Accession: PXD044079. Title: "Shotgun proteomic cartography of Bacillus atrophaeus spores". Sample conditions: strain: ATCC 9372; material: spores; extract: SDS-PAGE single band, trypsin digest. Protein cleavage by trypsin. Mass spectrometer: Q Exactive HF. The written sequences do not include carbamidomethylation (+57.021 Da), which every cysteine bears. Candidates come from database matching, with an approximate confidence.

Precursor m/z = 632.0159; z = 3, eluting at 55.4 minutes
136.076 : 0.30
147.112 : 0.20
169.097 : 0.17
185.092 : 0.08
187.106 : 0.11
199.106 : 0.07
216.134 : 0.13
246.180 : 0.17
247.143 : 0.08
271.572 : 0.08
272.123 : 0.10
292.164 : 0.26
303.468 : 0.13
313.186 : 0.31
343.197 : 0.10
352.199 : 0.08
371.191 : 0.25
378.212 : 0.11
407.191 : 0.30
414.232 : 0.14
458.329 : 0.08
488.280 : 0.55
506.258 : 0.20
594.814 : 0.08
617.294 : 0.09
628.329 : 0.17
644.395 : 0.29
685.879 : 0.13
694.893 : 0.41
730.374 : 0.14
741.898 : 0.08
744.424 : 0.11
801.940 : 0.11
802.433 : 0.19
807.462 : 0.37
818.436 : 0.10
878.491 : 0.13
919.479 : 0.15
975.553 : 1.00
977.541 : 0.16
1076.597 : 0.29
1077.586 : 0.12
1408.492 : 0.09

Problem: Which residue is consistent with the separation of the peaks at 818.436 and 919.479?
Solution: Taking the difference yields 101.043, in agreement with threonine (T), residue mass 101.048.

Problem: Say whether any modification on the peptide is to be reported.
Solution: Negative.

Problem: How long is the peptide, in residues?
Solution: It has 17 residues.

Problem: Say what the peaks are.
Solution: 136.076 is immonium Y, 147.112 is y1, 169.097 is PA internal, 185.092 is PS internal, 199.106 is TP internal, 216.134 is SK internal, 246.180 is y2, 292.164 is b2, 313.186 is PSK internal, 343.197 is KDV internal, 407.191 is b3, 414.232 is PSKT internal, 458.329 is y4, 488.280 is y9^2+, 506.258 is b4, 617.294 is PAYGEV internal, 644.395 is y6, 685.879 is y13-H2O^2+, 694.893 is y13^2+, 744.424 is y14^2+, 801.940 is y15^2+, 807.462 is y7, 818.436 is b7, 878.491 is y8, 919.479 is b8, 975.553 is y9, 1076.597 is y10

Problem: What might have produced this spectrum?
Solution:
  YKDVPSKTPAYGEVLVK - 0.99

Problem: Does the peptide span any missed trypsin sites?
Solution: The enzyme failed to cut after K2 and K7, giving a count of 2.

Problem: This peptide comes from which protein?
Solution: Oxidoreductase (BATR1942_07305, A0ABN3Z8R7), residues 17 to 33.